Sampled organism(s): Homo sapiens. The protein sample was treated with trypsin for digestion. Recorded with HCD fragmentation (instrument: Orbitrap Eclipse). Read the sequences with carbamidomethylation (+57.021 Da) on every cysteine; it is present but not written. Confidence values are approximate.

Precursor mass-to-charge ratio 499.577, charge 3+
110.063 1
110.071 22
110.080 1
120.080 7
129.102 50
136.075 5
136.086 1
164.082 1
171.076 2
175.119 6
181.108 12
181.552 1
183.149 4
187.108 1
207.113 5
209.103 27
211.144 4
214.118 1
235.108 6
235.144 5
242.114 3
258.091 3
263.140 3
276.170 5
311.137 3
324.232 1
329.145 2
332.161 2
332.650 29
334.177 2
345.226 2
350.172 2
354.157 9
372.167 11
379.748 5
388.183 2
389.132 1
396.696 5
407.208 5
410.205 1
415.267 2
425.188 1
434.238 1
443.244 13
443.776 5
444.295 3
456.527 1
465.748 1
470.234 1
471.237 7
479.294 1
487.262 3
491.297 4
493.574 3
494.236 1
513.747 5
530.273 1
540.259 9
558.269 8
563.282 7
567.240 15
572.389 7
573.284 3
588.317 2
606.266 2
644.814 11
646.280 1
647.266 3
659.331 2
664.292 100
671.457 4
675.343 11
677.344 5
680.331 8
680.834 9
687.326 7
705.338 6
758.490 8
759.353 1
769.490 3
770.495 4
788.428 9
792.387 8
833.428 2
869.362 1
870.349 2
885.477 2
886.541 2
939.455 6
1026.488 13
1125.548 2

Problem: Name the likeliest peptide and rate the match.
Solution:
1) HAYVSFKPCMTR, probability 99%

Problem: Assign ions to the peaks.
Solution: 175.119 (y(1)) | 276.170 (y(2)) | 407.208 (y(3)) | 567.240 (y(4)) | 664.292 (y(5)) | 332.650 (y(5)^2+) | 792.387 (y(6)) | 396.696 (y(6)^2+) | 939.455 (y(7)) | 470.234 (y(7)^2+) | 1026.488 (y(8)) | 513.747 (y(8)^2+) | 1125.548 (y(9)) | 563.282 (y(9)^2+) | 644.814 (y(10)^2+) | 680.331 (y(11)^2+) | 209.103 (b(2)) | 372.167 (b(3)) | 471.237 (b(4)) | 558.269 (b(5)) | 705.338 (b(6)) | 833.428 (b(7)) | 465.748 (b(8)^2+) | 646.280 (y(5)-H2O) | 647.266 (y(5)-NH3) | 388.183 (y(6)-NH3^2+) | 354.157 (b(3)-H2O) | 540.259 (b(5)-H2O) | 687.326 (b(6)-H2O) | 181.108 (a(2)) | 443.244 (a(4)) | 530.273 (a(5)) | 677.344 (a(6)) | 493.574 (precursor-H2O^3+) | 187.108 (internal VS) | 207.113 (internal AY-CO) | 235.108 (internal AY) | 235.144 (internal YV-CO) | 258.091 (internal PC) | 263.140 (internal YV) | 332.161 (internal YVS-H2O) | 334.177 (internal AYV) | 350.172 (internal YVS) | 389.132 (internal PCM) | 110.071 (immonium H) | 120.080 (immonium F) | 136.075 (immonium Y) | 680.834 (y(11)^2+ isotope)

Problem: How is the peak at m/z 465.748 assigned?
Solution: m/z 465.748 corresponds to b(8)^2+, i.e. the first 8 residues (HAYVSFKP), charge 2+.

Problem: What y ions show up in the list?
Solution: y1, y2, y3, y4, y5, y6, y7, y8, y9, y10 and y11.

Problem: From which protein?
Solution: E3 ubiquitin-protein ligase Praja-2 (PJA2, O43164), residues 40 to 51.

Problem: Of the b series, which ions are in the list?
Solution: b2, b3, b4, b5, b6, b7 and b8.